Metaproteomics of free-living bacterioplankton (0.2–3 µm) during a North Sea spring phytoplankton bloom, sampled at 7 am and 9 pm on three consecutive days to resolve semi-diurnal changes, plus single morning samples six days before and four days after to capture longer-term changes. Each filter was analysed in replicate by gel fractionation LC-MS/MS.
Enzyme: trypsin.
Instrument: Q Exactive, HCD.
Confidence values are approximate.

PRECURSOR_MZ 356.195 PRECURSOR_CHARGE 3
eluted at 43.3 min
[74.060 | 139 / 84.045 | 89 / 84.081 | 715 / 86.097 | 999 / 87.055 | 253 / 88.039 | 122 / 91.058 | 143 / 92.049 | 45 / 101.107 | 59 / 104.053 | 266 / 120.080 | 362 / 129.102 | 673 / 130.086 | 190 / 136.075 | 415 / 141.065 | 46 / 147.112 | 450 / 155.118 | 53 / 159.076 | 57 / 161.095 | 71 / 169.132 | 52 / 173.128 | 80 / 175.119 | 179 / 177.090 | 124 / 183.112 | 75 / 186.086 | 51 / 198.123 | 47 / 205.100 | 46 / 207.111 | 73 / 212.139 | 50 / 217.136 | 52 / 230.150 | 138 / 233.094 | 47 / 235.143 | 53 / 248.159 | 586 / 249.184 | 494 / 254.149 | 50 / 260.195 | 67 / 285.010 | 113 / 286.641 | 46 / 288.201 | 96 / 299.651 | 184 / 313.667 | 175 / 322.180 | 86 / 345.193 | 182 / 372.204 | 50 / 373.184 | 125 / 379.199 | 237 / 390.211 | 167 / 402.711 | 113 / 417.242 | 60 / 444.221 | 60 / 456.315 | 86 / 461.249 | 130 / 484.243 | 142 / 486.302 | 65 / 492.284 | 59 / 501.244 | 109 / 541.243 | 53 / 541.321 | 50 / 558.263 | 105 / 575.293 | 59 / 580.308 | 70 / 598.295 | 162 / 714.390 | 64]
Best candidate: KFNANLMTK, secure, 99%
Calculated monoisotopic mass: 1065.5641 Da
Explained intensity: 58%
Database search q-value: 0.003
Ion assignments:
* 86.10 = imm L/I
* 84.08 = imm K-NH3
* 129.10 = y1-H2O
* 248.16 = y2
* 147.11 = y1
* 120.08 = imm F
* 104.05 = imm M
* 87.06 = imm N
* 379.20 = y3
* 130.09 = y1-NH3
* 390.21 = b3
* 74.06 = y1 2+
* 230.15 = y2-H2O
* 461.25 = b4
* 373.18 = b3-NH3
* 558.26 = b5-NH3
* 444.22 = b4-NH3
* 575.29 = b5
* 101.11 = a1
* 492.28 = y4
* 186.09 = internal-NA
* 372.20 = b3-H2O
* 233.09 = internal-MT
* 205.10 = internal-MT-CO